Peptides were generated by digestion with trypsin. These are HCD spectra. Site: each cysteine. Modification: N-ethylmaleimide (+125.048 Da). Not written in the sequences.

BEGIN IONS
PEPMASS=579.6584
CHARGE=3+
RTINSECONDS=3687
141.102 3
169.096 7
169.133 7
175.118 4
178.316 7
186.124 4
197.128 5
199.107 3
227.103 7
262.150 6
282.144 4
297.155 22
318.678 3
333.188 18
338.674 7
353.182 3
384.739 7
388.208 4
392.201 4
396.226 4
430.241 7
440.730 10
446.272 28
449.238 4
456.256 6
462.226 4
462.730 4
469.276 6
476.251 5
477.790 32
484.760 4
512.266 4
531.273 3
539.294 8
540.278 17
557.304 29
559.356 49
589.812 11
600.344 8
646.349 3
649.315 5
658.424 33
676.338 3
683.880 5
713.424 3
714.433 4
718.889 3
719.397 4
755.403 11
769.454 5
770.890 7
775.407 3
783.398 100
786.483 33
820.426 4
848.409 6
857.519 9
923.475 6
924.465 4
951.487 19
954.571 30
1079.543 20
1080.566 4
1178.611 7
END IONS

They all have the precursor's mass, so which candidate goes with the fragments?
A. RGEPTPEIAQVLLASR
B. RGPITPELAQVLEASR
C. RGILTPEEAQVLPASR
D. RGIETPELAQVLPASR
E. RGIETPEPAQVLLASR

RGIETPEPAQVLLASR, option E.

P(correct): 99%
Fragment assignments: 141.102 = int. PA-CO | 169.096 = int. PA | 175.118 = y1 | 199.107 = int. TP | 227.103 = int. PE | 262.150 = y2 | 297.155 = int. PAQ | 318.678 = b6-H2O++ | 333.188 = y3 | 384.739 = y7-H2O++ | 392.201 = b7++ | 396.226 = int. PAQV | 440.730 = b8++ | 446.272 = y4 | 456.256 = b4 | 469.276 = y9-NH3++ | 476.251 = b9++ | 477.790 = y9++ | 531.273 = b10-H2O++ | 539.294 = b5-H2O | 540.278 = b10++ | 557.304 = b5 | 559.356 = y5 | 589.812 = b11++ | 646.349 = b12++ | 658.424 = y6 | 755.403 = a7 | 769.454 = y7-NH3 | 783.398 = b7 | 786.483 = y7 | 857.519 = y8 | 951.487 = b9 | 954.571 = y9 | 1079.543 = b10 | 1178.611 = b11